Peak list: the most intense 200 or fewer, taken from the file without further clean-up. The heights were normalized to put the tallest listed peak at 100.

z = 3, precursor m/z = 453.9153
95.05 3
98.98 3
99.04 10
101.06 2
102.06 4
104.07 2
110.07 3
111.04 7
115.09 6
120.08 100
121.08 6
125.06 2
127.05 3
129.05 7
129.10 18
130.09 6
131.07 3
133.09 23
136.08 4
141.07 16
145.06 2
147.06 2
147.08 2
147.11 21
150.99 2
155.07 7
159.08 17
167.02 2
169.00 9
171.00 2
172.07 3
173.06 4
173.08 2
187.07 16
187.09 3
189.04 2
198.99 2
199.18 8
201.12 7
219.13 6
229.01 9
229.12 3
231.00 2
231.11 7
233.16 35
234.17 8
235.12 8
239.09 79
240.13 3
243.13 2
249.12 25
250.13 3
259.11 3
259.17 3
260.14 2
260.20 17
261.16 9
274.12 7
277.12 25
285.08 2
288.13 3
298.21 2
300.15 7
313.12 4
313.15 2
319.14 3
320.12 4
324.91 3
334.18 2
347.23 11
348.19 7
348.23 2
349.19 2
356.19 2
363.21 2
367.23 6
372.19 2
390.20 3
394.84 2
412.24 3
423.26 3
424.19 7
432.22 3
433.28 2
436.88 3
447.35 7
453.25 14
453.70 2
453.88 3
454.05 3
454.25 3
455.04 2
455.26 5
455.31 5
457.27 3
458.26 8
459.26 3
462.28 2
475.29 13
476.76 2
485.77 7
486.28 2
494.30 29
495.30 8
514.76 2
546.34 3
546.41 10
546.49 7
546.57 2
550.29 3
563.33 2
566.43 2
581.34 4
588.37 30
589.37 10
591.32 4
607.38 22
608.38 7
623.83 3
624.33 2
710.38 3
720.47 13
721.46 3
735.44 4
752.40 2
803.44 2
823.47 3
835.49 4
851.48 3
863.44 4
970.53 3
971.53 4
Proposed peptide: LFEFLEKPHVT
Assignment confidence: very strong
Alternative assignments: none close
Formula: C66H98N14O17
Calculated monoisotopic mass: 1358.7234 Da
Error: +0.5 ppm
Precursor neutral mass: 1358.724 Da
Order not fixed by the main ion series: K7-P8, V10-T11
Ion assignments:
immonium F 120.08
a2 233.16
b2 261.16
a2 isotope 234.17
int FEF 424.19
y2-H2O 201.12
y8 2+ 485.77
immonium F isotope 121.08
y2 219.13
y8 isotope 971.53
y5 581.34
y1-H2O 102.06
y6 710.38
y7 823.47
immonium H 110.07
y9 2+ 550.29
y7 2+ 412.24
y8 970.53
b3 390.20
y10 2+ 623.83
int PHV 334.18
int KPH 363.21
y3 356.19
int KPHV 462.28
b3-H2O 372.19
y5-H2O 563.33
y8-H2O 2+ 476.76
y10 2+ isotope 624.33

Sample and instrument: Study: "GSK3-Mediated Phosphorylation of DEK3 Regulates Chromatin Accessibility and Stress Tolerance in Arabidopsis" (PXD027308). Species sampled: Arabidopsis thaliana. Sample details: material: seedling nuclei; time: 10 days old; genotype: DEK3 T313D-GFP (phospho-mimic); treatment: GFP immunoprecipitation; extract: anti-GFP pull-down of cross-linked nuclear extract. The proteins underwent trypsin digestion. Mass spectrometer Q Exactive, fragmentation HCD.